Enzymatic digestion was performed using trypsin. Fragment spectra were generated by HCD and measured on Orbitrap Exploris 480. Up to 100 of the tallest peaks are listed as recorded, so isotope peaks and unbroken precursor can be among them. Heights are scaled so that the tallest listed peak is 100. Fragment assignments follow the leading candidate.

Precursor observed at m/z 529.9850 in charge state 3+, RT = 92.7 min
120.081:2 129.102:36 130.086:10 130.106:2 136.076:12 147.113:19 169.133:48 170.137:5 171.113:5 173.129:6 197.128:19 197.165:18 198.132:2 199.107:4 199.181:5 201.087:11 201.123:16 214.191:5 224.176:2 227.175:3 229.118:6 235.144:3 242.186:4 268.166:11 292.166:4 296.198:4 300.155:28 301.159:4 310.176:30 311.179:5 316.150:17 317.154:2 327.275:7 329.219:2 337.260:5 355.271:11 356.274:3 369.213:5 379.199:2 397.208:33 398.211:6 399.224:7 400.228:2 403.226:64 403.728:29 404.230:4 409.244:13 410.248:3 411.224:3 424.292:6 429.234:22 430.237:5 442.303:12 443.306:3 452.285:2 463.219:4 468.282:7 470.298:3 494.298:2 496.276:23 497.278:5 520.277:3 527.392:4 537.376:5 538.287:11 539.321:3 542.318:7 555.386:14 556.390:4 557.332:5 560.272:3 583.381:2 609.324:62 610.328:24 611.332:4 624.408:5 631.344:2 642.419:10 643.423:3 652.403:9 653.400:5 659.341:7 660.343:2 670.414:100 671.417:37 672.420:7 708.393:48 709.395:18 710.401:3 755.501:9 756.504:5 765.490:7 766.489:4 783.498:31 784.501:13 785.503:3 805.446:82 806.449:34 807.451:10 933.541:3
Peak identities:
147.113: y1
310.176: y2
409.244: y3
538.287: y4
609.324: y5
708.393: y6
805.446: y7
403.226: y7²⁺
242.186: b2
355.271: b3
442.303: b4
555.386: b5
670.414: b6
783.498: b7
129.102: y1-H2O
130.086: y1-NH3
292.166: y2-H2O
520.277: y4-H2O
224.176: b2-H2O
337.260: b3-H2O
169.133: b3-H2O²⁺
424.292: b4-H2O
537.376: b5-H2O
652.403: b6-H2O
765.490: b7-H2O
214.191: a2
327.275: a3
527.392: a5
642.419: a6
755.501: a7
171.113: internal-VA
173.129: internal-IS-CO
197.128: internal-PV
199.181: internal-II-CO
201.087: internal-AE
201.123: internal-IS
227.175: internal-II
229.118: internal-LD
268.166: internal-PVA
300.155: internal-VAE
316.150: internal-SLD
397.208: internal-PVAE
399.224: internal-VAEV
429.234: internal-ISLD
463.219: internal-AEVY
496.276: internal-PVAEV
659.341: internal-PVAEVY
136.076: Imm-Y
130.106: y1-H2O isotope
198.132: internal-PV isotope
301.159: internal-VAE isotope
311.179: y2 isotope
317.154: internal-SLD isotope
356.274: b3 isotope
398.211: internal-PVAE isotope
400.228: internal-VAEV isotope
403.728: y7²⁺ isotope
404.230: y7²⁺ 2nd isotope
410.248: y3 isotope
430.237: internal-ISLD isotope
443.306: b4 isotope
497.278: internal-PVAEV isotope
556.390: b5 isotope
610.328: y5 isotope
611.332: y5 2nd isotope
643.423: a6 isotope
653.400: b6-H2O isotope
660.343: internal-PVAEVY isotope
671.417: b6 isotope
672.420: b6 2nd isotope
709.395: y6 isotope
710.401: y6 2nd isotope
756.504: a7 isotope
766.489: b7-H2O isotope
784.501: b7 isotope
785.503: b7 2nd isotope
806.449: y7 isotope
807.451: y7 2nd isotope
ID: KIISLDLPVAEVYK
Probability correct: 99%
Alternatives: nothing close
Monoisotopic mass: 1586.9283 Da; Backbone bonds with an ion: 12 of 13; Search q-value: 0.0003; Residues the ladder does not order: K1-I2